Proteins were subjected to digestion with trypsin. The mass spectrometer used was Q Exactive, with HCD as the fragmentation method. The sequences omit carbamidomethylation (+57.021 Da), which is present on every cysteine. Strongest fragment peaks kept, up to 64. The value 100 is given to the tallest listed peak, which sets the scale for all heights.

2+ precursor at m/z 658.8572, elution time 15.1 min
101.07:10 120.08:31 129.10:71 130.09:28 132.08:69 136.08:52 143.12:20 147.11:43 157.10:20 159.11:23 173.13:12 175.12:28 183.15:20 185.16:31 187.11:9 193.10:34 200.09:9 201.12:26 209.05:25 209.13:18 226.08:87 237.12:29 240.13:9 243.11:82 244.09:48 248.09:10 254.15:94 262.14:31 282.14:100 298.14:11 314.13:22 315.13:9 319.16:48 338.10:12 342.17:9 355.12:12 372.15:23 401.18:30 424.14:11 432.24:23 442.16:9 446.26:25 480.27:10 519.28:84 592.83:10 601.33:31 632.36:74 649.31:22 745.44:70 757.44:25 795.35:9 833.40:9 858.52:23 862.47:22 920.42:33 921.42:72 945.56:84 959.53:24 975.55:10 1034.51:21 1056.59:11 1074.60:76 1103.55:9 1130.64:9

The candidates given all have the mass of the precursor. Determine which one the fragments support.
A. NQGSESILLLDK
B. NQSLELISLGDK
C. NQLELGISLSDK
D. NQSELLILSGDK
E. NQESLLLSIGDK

NQESLLLSIGDK, listed as E. Matches among the b and y ions: 4 for A, 9 for B, 4 for C, 9 for D and 12 for E.

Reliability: 0.99
Fragment annotation:
m/z 147.11: y1
m/z 262.14: y2
m/z 319.16: y3
m/z 432.24: y4
m/z 519.28: y5
m/z 632.36: y6
m/z 745.44: y7
m/z 858.52: y8
m/z 945.56: y9
m/z 1074.60: y10
m/z 243.11: b2
m/z 372.15: b3
m/z 129.10: y1-H2O
m/z 130.09: y1-NH3
m/z 1056.59: y10-H2O
m/z 592.83: y11-H2O++
m/z 226.08: b2-NH3
m/z 355.12: b3-NH3
m/z 442.16: b4-NH3
m/z 101.07: immonium Q